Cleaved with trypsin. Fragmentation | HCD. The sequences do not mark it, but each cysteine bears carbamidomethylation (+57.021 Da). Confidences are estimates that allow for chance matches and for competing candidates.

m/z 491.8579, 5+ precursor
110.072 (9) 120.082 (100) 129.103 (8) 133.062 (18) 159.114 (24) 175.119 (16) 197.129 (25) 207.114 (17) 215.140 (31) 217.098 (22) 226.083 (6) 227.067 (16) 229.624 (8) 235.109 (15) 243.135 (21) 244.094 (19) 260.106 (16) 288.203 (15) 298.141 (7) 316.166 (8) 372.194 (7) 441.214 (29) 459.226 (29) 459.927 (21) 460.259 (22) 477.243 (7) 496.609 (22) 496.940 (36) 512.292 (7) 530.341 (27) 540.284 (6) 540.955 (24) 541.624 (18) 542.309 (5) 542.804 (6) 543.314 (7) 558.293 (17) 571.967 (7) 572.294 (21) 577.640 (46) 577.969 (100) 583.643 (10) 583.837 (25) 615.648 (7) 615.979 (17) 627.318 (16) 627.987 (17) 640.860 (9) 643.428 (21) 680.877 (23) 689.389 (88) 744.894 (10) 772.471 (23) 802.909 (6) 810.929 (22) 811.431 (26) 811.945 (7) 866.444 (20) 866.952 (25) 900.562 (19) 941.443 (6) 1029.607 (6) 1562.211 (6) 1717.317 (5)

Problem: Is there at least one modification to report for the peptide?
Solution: No, nothing to report.

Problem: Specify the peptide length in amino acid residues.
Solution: Residue count: 20.

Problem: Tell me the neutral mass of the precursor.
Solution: Using (m/z − 1.00728) × 5, the mass is 2454.253 Da.

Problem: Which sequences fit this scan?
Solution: ELFSVMQDQPNHEKELNKIR
Confidence: 99%
Next best: -

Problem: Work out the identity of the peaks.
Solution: Imm-H (110.072) | Imm-F (120.082) | y1 (175.119) | internal-FS-CO (207.114) | a2 (215.140) | internal-FS-H2O (217.098) | internal-FS (235.109) | b2 (243.135) | internal-QD (244.094) | internal-MQ (260.106) | y2 (288.203) | b3-H2O (372.194) | b4-H2O (459.226) | y11+++ (459.927) | y11+++ isotope (460.259) | y4 (530.341) | y13+++ (540.955) | b5-H2O (558.293) | y14+++ (583.643) | y9++ (583.837) | y15+++ (627.318) | y10++ (640.860) | y5 (643.428) | y11-NH3++ (680.877) | y11++ (689.389) | y12-NH3++ (744.894) | y6 (772.471) | y13++ (810.929) | y13++ isotope (811.431) | y14-NH3++ (866.444) | y14-NH3++ isotope (866.952) | y7 (900.562) | y8 (1029.607)

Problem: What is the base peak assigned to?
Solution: m/z 120.082 = Imm-F; the immonium ion of phenylalanine.